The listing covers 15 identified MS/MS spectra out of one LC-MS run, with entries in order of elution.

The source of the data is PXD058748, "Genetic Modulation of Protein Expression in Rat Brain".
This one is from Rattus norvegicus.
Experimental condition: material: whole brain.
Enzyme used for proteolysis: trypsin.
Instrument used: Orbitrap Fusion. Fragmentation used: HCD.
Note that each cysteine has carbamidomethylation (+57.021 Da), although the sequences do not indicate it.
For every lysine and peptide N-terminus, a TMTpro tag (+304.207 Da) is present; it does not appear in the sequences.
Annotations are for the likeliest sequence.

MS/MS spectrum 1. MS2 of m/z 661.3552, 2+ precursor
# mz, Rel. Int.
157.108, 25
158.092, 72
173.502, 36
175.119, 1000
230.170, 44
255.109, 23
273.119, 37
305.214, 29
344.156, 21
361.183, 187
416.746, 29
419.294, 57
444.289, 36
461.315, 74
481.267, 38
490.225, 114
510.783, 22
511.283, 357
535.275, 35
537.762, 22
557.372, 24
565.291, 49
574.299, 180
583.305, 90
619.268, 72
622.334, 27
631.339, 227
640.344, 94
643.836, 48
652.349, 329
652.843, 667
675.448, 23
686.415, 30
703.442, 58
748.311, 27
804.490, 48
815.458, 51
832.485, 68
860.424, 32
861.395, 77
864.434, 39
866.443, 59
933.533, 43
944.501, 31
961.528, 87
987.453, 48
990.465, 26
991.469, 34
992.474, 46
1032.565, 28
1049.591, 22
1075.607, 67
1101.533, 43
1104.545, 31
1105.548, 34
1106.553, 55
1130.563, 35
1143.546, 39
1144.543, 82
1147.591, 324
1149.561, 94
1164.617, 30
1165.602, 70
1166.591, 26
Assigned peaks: 157.108 y1-H2O; 158.092 y1-NH3; 175.119 y1; 273.119 y2-NH3; 305.214 intact tag; 344.156 y3-NH3; 361.183 y3; 416.746 b4^2; 461.315 b1; 481.267 b5^2; 490.225 y4; 557.372 b2-NH3; 565.291 b7-H2O^2; 574.299 b7^2; 619.268 y5; 652.349 precursor-H2O^2; 652.843 precursor-NH3^2; 675.448 a3; 686.415 b3-NH3; 703.442 b3; 748.311 y6; 804.490 a4; 815.458 b4-NH3; 832.485 b4; 861.395 y7; 933.533 a5; 944.501 b5-NH3; 961.528 b5; 1032.565 b6; 1130.563 b7-NH3; 1147.591 b7
Call: RLEEEADR 0.99
Precursor error: +0.0 ppm
Cleavages seen: 7 of 7
Neutral mass: 1320.696 Da

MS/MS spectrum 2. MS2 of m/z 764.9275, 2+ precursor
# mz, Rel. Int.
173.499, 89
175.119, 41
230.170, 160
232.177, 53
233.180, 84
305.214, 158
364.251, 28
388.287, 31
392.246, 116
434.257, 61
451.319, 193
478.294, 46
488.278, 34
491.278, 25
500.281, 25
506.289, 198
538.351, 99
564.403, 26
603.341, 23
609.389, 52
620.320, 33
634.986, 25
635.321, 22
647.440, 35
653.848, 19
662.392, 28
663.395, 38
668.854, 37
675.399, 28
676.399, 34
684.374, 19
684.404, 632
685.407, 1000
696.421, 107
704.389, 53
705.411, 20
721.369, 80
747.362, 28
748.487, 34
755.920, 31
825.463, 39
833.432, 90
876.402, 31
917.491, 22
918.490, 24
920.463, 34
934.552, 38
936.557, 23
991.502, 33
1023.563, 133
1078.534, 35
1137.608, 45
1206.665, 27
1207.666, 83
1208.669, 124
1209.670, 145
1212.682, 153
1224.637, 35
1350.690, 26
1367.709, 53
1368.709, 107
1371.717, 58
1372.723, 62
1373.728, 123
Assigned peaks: 305.214 intact tag; 364.251 a1; 392.246 b1; 451.319 y1; 478.294 a2; 488.278 b2-H2O; 506.289 b2; 538.351 y2; 603.341 b3; 609.389 y3; 676.399 a4; 696.421 y4; 704.389 b4; 755.920 precursor-H2O^2; 825.463 y5; 833.432 b5; 920.463 b6; 991.502 b7; 1023.563 y7; 1078.534 b8; 1137.608 y8
Call: SNPTESASK 0.99
Precursor error: +1.0 ppm
Cleavages seen: 8 of 8
Neutral mass: 1527.840 Da

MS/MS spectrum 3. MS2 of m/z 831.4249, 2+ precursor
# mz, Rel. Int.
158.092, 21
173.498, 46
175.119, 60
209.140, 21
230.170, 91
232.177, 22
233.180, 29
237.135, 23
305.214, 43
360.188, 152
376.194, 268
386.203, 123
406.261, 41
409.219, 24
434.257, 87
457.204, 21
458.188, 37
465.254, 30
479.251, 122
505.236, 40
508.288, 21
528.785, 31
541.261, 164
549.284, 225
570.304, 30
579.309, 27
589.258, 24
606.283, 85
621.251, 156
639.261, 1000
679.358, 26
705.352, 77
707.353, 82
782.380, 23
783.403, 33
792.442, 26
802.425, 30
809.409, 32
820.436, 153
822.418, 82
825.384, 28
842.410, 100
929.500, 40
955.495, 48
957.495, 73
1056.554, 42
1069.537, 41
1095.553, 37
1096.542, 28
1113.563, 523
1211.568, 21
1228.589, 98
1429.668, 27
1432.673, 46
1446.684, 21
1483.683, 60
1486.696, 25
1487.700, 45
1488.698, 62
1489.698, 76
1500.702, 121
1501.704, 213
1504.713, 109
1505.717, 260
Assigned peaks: 158.092 y1-NH3; 175.119 y1; 305.214 intact tag; 406.261 a1; 434.257 b1; 528.785 y11^2; 549.284 b2; 707.353 b12-NH3^2; 822.418 precursor-H2O^2; 1056.554 y11; 1096.542 y12-NH3; 1211.568 y13-NH3
Call: EDGGLDGAGTPRGR 0.90
Precursor error: -6.1 ppm
Cleavages seen: 4 of 13
Organism: Rattus norvegicus
Neutral mass: 1660.835 Da

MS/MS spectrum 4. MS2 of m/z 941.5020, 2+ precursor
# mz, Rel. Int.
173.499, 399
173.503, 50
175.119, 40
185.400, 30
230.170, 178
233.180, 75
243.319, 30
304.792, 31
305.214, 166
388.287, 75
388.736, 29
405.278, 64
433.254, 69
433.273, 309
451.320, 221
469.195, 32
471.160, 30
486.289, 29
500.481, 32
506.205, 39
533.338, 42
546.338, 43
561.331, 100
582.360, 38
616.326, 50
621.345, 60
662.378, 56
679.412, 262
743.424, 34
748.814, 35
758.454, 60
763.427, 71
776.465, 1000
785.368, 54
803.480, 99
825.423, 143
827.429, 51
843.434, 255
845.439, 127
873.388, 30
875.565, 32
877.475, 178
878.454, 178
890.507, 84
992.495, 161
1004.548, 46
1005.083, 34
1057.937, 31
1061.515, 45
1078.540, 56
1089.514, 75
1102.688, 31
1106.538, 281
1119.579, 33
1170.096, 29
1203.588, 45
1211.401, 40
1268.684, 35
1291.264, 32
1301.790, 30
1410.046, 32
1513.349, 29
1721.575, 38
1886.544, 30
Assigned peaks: 305.214 intact tag; 405.278 a1; 433.273 b1; 451.320 y1; 533.338 a2; 561.331 b2; 582.360 y2; 662.378 b3; 679.412 y3; 758.454 y4-H2O; 763.427 b4; 776.465 y4; 878.454 b5; 890.507 y5; 992.495 b6; 1004.548 y6; 1078.540 a7; 1089.514 b7-NH3; 1106.538 b7; 1119.579 y7; 1203.588 b8
Call: QQTTDNNPPMK 0.99
Precursor error: -0.9 ppm
Cleavages seen: 10 of 10
Neutral mass: 1880.989 Da

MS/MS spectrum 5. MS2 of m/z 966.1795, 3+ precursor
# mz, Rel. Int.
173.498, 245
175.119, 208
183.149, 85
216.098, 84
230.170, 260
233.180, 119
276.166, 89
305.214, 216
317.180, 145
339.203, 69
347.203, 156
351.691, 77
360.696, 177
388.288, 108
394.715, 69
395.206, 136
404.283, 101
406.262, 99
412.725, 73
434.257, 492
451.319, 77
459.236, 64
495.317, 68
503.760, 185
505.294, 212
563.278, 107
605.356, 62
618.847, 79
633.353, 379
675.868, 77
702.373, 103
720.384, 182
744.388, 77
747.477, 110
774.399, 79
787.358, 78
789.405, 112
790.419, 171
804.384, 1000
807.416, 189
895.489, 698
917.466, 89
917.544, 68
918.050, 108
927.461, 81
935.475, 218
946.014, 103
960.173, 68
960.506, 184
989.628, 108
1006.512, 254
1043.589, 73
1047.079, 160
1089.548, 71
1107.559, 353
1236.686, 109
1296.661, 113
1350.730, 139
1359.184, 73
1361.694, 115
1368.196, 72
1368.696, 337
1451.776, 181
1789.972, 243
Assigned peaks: 175.119 y1; 216.098 int(QS); 276.166 y2; 305.214 intact tag; 339.203 int(PLQ); 347.203 y3; 406.262 a1; 434.257 b1; 505.294 b2; 563.278 y5; 605.356 a3; 618.847 y9^2; 633.353 b3; 675.868 y10^2; 702.373 b4-H2O; 720.384 b4; 787.358 y8-NH3; 789.405 b5-H2O; 790.419 y12^2; 804.384 y8; 807.416 b5; 895.489 y14^2; 917.466 b6-H2O; 935.475 b6; 946.014 y15^2; 960.173 precursor-H2O^3; 960.506 precursor-NH3^3; 1006.512 b7; 1047.079 b14^2; 1089.548 b8-H2O; 1107.559 b8; 1236.686 y9; 1350.730 y10; 1451.776 y11; 1789.972 y14
Call: EAQSSQATPLQTNKPGSSEATR 0.99
Precursor error: -0.6 ppm
Cleavages seen: 17 of 21
Organism: Rattus norvegicus
Neutral mass: 2895.517 Da

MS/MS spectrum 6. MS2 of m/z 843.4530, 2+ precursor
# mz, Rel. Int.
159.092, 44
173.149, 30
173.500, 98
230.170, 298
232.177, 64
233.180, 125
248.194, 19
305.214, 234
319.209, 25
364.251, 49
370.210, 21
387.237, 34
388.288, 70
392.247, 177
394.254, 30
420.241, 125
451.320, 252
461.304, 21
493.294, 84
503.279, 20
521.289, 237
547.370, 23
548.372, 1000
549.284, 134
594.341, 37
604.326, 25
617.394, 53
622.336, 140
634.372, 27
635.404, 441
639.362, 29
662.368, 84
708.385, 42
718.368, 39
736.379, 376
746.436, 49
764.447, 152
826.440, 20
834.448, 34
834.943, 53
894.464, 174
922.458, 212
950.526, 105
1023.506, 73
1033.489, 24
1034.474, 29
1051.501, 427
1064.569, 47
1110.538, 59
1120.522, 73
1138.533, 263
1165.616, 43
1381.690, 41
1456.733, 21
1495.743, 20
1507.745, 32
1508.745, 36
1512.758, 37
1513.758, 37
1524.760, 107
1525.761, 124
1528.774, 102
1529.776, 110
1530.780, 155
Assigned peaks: 159.092 W immonium; 305.214 intact tag; 364.251 a1; 392.247 b1; 451.320 y1; 493.294 a2; 503.279 b2-H2O; 521.289 b2; 548.372 y2; 594.341 a3; 604.326 b3-H2O; 617.394 y3-H2O; 622.336 b3; 635.404 y3; 708.385 a4; 718.368 b4-H2O; 736.379 b4; 746.436 y4-H2O; 764.447 y4; 834.448 precursor-H2O^2; 834.943 precursor-NH3^2; 894.464 a5; 922.458 b5; 950.526 y5; 1023.506 a6; 1033.489 b6-H2O; 1034.474 b6-NH3; 1051.501 b6; 1064.569 y6; 1110.538 a7; 1120.522 b7-H2O; 1138.533 b7; 1165.616 y7
Call: SETNWESPK 0.99
Precursor error: -0.2 ppm
Cleavages seen: 8 of 8
Organism: Rattus norvegicus
Neutral mass: 1684.891 Da

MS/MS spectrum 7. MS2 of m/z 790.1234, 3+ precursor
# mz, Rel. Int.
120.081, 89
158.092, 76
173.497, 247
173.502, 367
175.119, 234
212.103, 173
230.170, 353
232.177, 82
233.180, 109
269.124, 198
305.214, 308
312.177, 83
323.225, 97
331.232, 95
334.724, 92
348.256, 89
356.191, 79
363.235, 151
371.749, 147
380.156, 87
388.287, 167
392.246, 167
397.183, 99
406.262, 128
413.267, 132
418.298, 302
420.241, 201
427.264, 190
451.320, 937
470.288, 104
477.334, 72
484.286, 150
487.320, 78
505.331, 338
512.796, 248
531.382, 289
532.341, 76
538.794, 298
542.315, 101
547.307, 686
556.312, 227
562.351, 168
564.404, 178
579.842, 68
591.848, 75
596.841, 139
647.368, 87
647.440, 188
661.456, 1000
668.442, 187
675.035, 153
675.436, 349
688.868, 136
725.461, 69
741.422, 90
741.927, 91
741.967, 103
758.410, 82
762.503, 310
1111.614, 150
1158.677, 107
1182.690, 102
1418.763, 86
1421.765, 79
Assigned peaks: 212.103 int(PN); 269.124 int(PNG); 305.214 intact tag; 331.232 y3^2; 334.724 b3^2; 363.235 b4^2; 397.183 int(PNGQ); 418.298 b1; 427.264 b5^2; 451.320 y1; 484.286 b6^2; 512.796 b7^2; 531.382 b2; 547.307 b8-H2O^2; 556.312 b8^2; 564.404 y2; 579.842 y8^2; 596.841 b9-H2O^2; 661.456 y3; 668.442 b3; 725.461 b4; 762.503 y4; 1111.614 b8; 1158.677 y8
Call: LLHGQNGSVPNGQTPLK 0.99
Precursor error: -1.5 ppm
Cleavages seen: 13 of 16
Organism: Rattus norvegicus
Neutral mass: 2367.348 Da

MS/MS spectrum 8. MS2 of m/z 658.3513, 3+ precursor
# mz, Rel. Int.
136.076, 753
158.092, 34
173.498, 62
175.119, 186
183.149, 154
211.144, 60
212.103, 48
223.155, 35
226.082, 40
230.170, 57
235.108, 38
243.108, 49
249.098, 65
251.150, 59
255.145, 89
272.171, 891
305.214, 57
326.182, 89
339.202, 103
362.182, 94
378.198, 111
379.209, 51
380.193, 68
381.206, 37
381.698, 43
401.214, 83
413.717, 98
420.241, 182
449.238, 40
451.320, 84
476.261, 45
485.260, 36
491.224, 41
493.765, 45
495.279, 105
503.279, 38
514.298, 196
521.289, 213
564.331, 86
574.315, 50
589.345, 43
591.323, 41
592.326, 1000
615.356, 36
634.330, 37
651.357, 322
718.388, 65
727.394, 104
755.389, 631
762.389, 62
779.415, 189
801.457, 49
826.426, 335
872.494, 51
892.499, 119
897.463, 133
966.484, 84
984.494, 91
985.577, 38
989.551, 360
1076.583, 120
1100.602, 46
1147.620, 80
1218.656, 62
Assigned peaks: 136.076 Y immonium; 158.092 y1-NH3; 175.119 y1; 183.149 int(PL-CO); 211.144 int(PL); 223.155 int(HL-CO); 235.108 int(AY); 251.150 int(HL); 255.145 y2-NH3; 272.171 y2; 305.214 intact tag; 326.182 y5^2; 339.202 int(PLQ); 362.182 int(HLE-H2O); 379.209 int(LQH); 380.193 int(HLE); 381.206 y6-H2O^2; 381.698 y6-NH3^2; 401.214 y3; 420.241 b1; 476.261 int(PLQH); 495.279 y8^2; 503.279 b2-H2O; 514.298 y4; 521.289 b2; 564.331 a3; 574.315 y10^2; 589.345 int(PLQHL); 592.326 b3; 634.330 y5-NH3; 651.357 y5; 718.388 int(PLQHLE); 727.394 a4; 755.389 b4; 762.389 y6-NH3; 779.415 y6; 826.426 b5; 892.499 y7; 897.463 b6; 966.484 b7-H2O; 984.494 b7; 989.551 y8; 1076.583 y9; 1147.620 y10; 1218.656 y11
Call: DTAYAASPLQHLEPR 0.99
Precursor error: -0.9 ppm
Cleavages seen: 14 of 14
Organism: Rattus norvegicus
Neutral mass: 1972.032 Da

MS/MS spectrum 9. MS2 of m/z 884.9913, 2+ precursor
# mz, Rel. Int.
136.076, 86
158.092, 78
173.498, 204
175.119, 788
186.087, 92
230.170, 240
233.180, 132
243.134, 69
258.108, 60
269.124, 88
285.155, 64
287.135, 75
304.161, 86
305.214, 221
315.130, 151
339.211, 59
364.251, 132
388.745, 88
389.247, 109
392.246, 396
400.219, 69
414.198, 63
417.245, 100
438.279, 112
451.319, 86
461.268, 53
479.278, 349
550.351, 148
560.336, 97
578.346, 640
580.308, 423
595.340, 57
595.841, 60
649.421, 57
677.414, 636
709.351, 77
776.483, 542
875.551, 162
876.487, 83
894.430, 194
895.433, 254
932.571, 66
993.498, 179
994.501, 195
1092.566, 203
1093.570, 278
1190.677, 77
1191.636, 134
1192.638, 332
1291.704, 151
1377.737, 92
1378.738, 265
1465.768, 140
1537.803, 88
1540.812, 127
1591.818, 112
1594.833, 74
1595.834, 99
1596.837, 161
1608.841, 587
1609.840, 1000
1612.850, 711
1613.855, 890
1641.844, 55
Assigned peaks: 136.076 Y immonium; 158.092 y1-NH3; 175.119 y1; 186.087 int(GQ); 243.134 int(LE); 258.108 int(QE); 285.155 int(VGQ); 287.135 y2-NH3; 304.161 y2; 305.214 intact tag; 315.130 int(GQE); 364.251 a1; 392.246 b1; 400.219 y3-NH3; 414.198 int(VGQE); 417.245 y3; 461.268 b2-H2O; 479.278 b2; 550.351 a3; 560.336 b3-H2O; 578.346 b3; 580.308 y4; 649.421 a4; 677.414 b4; 709.351 y5; 776.483 b5; 875.551 b6; 894.430 y7; 932.571 b7; 993.498 y8; 994.501 y8+i; 1092.566 y9; 1191.636 y10; 1377.737 y12
Call: SSVVVVGQEYLER 0.99
Precursor error: -0.6 ppm
Cleavages seen: 12 of 12
Organism: Rattus norvegicus
Neutral mass: 1767.968 Da

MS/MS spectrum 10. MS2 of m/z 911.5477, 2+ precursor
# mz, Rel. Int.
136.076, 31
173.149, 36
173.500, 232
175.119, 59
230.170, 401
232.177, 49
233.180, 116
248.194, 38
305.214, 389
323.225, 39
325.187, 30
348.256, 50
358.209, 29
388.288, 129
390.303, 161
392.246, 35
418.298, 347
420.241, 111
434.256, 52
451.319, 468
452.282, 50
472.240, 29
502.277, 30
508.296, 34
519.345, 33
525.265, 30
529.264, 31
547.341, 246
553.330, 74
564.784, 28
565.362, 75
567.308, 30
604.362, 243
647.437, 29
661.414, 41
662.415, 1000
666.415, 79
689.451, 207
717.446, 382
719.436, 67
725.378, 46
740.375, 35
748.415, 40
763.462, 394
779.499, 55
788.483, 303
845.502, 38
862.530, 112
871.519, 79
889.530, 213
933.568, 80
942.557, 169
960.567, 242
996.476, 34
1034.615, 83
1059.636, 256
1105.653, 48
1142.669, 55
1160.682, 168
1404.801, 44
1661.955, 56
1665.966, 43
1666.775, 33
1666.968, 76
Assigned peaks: 305.214 intact tag; 390.303 a1; 418.298 b1; 451.319 y1; 519.345 a2; 547.341 b2; 553.330 y8^2; 565.362 y2; 604.362 b3; 662.415 y3; 689.451 a4; 717.446 b4; 763.462 y4; 788.483 b5; 845.502 y5-NH3; 862.530 y5; 871.519 b6-H2O; 889.530 b6; 933.568 y6; 942.557 b7-H2O; 960.567 b7; 1034.615 y7; 1059.636 b8; 1105.653 y8; 1142.669 b9-H2O; 1160.682 b9; 1404.801 y11
Call: LEGLATAVTPNK 0.99
Precursor error: -2.7 ppm
Cleavages seen: 11 of 11
Organism: Rattus norvegicus
Neutral mass: 1821.081 Da

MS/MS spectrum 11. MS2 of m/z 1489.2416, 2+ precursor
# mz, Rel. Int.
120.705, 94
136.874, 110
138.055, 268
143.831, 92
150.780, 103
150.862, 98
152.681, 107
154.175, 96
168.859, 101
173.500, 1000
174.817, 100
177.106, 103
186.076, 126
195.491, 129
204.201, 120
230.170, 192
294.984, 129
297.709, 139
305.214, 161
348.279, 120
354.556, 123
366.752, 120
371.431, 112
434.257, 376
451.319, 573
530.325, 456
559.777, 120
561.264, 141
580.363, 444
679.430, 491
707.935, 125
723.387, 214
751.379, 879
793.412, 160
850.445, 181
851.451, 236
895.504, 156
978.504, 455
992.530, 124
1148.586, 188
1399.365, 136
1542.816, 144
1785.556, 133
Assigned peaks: 305.214 intact tag; 434.257 b1; 451.319 y1; 580.363 y2; 679.430 y3; 723.387 a4; 751.379 b4; 850.445 b5; 895.504 y5; 978.504 b6
Call: ESTEVQSLSLEEGEMETDVEK 0.90
Precursor error: +2.3 ppm
Cleavages seen: 8 of 20
Organism: Rattus norvegicus
Neutral mass: 2976.469 Da

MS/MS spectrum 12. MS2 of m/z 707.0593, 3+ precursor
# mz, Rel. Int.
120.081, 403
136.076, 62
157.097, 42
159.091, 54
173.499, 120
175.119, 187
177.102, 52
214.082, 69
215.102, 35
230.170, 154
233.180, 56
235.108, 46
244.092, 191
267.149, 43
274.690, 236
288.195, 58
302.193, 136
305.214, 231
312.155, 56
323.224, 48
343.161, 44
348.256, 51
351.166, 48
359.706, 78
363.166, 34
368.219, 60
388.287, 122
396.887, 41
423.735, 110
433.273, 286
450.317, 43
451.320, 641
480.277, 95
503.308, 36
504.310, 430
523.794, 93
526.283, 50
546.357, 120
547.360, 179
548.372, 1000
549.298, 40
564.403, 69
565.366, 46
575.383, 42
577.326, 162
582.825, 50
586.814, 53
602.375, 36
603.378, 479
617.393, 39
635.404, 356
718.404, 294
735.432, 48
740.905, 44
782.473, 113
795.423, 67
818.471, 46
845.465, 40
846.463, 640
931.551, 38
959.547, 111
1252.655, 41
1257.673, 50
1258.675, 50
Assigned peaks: 120.081 F immonium; 215.102 int(VD); 235.108 int(FS); 244.092 int(DQ); 274.690 y2^2; 305.214 intact tag; 343.161 int(VDQ); 433.273 b1; 451.320 y1; 504.310 b2; 548.372 y2; 575.383 a3; 603.378 b3; 617.393 y3-H2O; 635.404 y3; 718.404 b4; 782.473 y4; 818.471 a5; 846.463 b5; 931.551 a6; 959.547 b6
Call: QAVDQISSGFFSPK 0.99
Precursor error: -2.2 ppm
Cleavages seen: 10 of 13
Organism: Rattus norvegicus
Neutral mass: 2118.156 Da

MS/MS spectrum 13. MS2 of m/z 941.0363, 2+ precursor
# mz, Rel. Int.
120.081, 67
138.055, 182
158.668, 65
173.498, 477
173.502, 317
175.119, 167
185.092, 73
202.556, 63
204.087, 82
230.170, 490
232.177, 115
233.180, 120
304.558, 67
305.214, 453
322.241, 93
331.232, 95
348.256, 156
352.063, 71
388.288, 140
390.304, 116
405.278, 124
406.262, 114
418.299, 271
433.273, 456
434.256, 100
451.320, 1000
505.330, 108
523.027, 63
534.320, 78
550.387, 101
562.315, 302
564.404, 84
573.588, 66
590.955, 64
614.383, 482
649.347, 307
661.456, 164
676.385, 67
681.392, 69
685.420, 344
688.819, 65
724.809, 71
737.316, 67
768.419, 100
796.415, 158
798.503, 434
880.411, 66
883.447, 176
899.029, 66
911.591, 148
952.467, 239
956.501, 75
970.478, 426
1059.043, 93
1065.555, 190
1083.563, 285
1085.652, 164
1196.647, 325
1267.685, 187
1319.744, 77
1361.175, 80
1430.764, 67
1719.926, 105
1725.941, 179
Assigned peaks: 120.081 F immonium; 305.214 intact tag; 405.278 a1; 433.273 b1; 451.320 y1; 534.320 a2; 562.315 b2; 614.383 y2; 649.347 b3; 685.420 y3; 768.419 a4; 796.415 b4; 798.503 y4; 883.447 b5; 911.591 y5; 952.467 b6-H2O; 970.478 b6; 1065.555 b7-H2O; 1083.563 b7; 1085.652 y7; 1196.647 b8; 1267.685 b9; 1319.744 y9
Call: QESFSSILAYK 0.99
Precursor error: +2.1 ppm
Cleavages seen: 10 of 10
Organism: Rattus norvegicus
Neutral mass: 1880.058 Da

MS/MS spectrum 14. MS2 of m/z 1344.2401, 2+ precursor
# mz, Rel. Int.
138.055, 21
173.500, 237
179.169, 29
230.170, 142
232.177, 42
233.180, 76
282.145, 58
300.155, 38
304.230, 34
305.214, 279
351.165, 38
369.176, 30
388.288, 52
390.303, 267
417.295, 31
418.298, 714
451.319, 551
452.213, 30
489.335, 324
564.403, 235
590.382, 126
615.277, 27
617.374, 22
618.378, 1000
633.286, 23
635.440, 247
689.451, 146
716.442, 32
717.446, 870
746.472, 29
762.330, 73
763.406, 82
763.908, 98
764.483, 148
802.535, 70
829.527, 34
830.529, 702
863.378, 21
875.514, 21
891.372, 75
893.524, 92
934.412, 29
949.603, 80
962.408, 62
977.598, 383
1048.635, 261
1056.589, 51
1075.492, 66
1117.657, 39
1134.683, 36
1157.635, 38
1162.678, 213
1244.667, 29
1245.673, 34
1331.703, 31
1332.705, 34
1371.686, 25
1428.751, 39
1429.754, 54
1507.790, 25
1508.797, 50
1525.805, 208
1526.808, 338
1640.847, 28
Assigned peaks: 282.145 int(PPS); 300.155 int(AEV); 305.214 intact tag; 369.176 int(PPSS); 390.303 a1; 418.298 b1; 451.319 y1; 489.335 b2; 564.403 y2; 590.382 a3; 618.378 b3; 633.286 int(PPSSTY); 635.440 y3; 689.451 a4; 717.446 b4; 746.472 y4-H2O; 763.406 y11^2; 763.908 y11^2+i; 764.483 y4; 802.535 a5; 830.529 b5; 875.514 y5-H2O; 893.524 y5; 949.603 a6; 977.598 b6; 1048.635 b7; 1056.589 y6; 1134.683 a8; 1157.635 y7; 1162.678 b8; 1244.667 y8; 1245.673 y8+i; 1331.703 y9; 1332.705 y9+i; 1428.751 y10; 1429.754 y10+i; 1507.790 y11-H2O; 1525.805 y11; 1526.808 y11+i
Call: IAEVLFANPPSSTYEEALK 0.99
Precursor error: -2.2 ppm
Cleavages seen: 18 of 18
Organism: Rattus norvegicus
Neutral mass: 2686.466 Da

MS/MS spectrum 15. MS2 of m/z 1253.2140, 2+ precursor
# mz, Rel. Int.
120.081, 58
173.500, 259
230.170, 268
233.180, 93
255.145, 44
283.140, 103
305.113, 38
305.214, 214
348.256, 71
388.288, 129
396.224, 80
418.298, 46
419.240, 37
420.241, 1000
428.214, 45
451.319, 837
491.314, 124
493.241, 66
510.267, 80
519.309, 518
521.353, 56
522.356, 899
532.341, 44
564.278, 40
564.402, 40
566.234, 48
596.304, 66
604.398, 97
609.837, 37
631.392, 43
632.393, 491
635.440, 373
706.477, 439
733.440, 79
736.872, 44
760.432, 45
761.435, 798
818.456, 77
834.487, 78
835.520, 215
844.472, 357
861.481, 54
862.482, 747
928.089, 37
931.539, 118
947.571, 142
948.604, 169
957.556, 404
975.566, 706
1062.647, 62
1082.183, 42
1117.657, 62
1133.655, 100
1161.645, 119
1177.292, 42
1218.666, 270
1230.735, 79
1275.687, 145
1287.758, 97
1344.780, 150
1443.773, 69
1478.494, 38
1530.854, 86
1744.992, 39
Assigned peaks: 283.140 int(PAN); 305.214 intact tag; 396.224 int(PANL); 420.241 b1; 428.214 int(ANLE); 451.319 y1; 491.314 a2; 519.309 b2; 522.356 y2; 596.304 int(PANLEA); 604.398 a3; 632.393 b3; 635.440 y3; 706.477 y4; 733.440 a4; 761.435 b4; 834.487 a5; 835.520 y5; 844.472 b5-H2O; 862.482 b5; 947.571 a6; 948.604 y6; 957.556 b6-H2O; 975.566 b6; 1062.647 y7; 1133.655 a7; 1161.645 b7; 1218.666 b8; 1230.735 y9; 1275.687 b9; 1287.758 y10; 1344.780 y11; 1443.773 b11; 1530.854 y12; 1744.992 y14
Call: DVLETLWGGPANLEAIAK 0.99
Precursor error: -0.0 ppm
Cleavages seen: 16 of 17
Organism: Rattus norvegicus
Neutral mass: 2504.413 Da